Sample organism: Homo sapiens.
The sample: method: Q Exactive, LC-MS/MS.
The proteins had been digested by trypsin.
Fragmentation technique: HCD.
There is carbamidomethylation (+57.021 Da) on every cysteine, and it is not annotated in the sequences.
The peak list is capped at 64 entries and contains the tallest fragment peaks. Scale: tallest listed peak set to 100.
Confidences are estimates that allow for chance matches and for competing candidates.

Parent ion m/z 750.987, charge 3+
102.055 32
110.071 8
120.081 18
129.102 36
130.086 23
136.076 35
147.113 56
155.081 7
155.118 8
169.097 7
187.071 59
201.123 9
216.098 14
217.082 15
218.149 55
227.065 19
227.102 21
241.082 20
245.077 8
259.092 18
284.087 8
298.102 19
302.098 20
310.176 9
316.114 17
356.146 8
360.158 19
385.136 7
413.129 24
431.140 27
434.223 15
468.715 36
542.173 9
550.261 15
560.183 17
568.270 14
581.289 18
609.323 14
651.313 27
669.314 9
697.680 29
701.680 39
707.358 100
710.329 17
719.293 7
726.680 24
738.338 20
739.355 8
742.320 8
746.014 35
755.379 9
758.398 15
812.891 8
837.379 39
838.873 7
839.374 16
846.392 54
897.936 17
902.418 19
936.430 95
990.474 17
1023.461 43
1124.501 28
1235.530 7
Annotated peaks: y1 +K at 147.11 | y2 +A at 218.15 | y4 +TD at 434.22 | y5 +F at 581.29 | y6 +E at 710.33 | y7 +E at 839.37 | y8 +P at 936.43 | y8(2+) at 468.72 | y9 +S at 1023.46 | y10 +T at 1124.50 | y16(2+) at 846.39 | b2 +ED at 245.08 | b3 +G at 302.10 | b4 +E at 431.14 | b5 +E at 560.18 | y1-H2O at 129.10 | y1-NH3 at 130.09 | y2-NH3 at 201.12 | y11-NH3 at 1235.53 | y16-H2O(2+) at 837.38 | b2-H2O at 227.07 | b3-H2O at 284.09 | b4-H2O at 413.13 | b5-H2O at 542.17 | a1 at 102.06 | a2 at 217.08 | internal PG at 155.08 | internal GE at 187.07 | internal SQ at 216.10 | internal EP at 227.10 | internal EE-H2O at 241.08 | internal EE at 259.09 | internal GEE-H2O at 298.10 | internal GEE at 316.11 | internal EEP at 356.15 | internal PPGTSQ at 568.27 | immonium F at 120.08
Leading candidate: EDGEEPPGTSQTSPEEFTDAK [99%]
Mods: none; Formula: C93H139N23O42; Monoisotopic mass: 2249.9448 Da; Explained intensity: 64%; Bond coverage: 13 of 20; Species: Homo sapiens; Measured neutral mass: 2249.939 Da; Stretches of unproven order: E1-D2, P6-Q11, T18-D19